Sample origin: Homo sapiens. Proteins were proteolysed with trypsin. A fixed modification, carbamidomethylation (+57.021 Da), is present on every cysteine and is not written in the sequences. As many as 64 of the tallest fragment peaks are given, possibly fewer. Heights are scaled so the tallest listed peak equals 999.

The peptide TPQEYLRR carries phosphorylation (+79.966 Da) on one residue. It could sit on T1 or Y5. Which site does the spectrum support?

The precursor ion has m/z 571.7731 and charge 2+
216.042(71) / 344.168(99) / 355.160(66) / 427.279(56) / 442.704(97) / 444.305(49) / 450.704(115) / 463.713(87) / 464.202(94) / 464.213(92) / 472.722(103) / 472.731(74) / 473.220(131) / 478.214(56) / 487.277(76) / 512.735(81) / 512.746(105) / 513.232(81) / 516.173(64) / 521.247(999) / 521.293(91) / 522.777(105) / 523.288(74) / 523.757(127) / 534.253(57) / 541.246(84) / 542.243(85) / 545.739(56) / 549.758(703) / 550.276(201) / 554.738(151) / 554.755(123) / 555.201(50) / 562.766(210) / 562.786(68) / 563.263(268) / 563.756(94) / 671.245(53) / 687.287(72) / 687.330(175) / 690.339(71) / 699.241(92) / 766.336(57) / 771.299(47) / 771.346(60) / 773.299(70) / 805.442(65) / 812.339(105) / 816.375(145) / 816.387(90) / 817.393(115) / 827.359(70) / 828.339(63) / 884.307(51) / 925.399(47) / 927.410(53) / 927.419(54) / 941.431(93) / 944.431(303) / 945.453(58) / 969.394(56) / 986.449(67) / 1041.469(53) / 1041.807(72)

The modification sits at Y5, so the peptide is TPQEY(ph)LRR. Supporting ion data: y(7)²⁺ at 521.247, y(4) at 687.330 and y(6) at 944.431. Fit: Y5, not T1.

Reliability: almost certain
Fragment ions:
| m/z | ion |
|---|---|
| 216.042 | Imm-Y(ph) |
| 344.168 | y(4)²⁺ |
| 355.160 | int PQE |
| 427.279 | y(3)-NH3 |
| 444.305 | y(3) |
| 463.713 | y(6)-H2O²⁺ |
| 464.213 | y(6)-NH3²⁺ |
| 472.722 | y(6)²⁺ |
| 512.735 | y(7)-NH3²⁺ |
| 521.247 | y(7)²⁺ |
| 522.777 | p-H3PO4²⁺ |
| 562.766 | p-H2O²⁺ |
| 563.263 | p-NH3²⁺ |
| 671.245 | a(5) |
| 687.330 | y(4) |
| 699.241 | b(5) |
| 816.375 | y(5) |
| 927.410 | y(6)-NH3 |
| 944.431 | y(6) |
| 1041.469 | y(7) |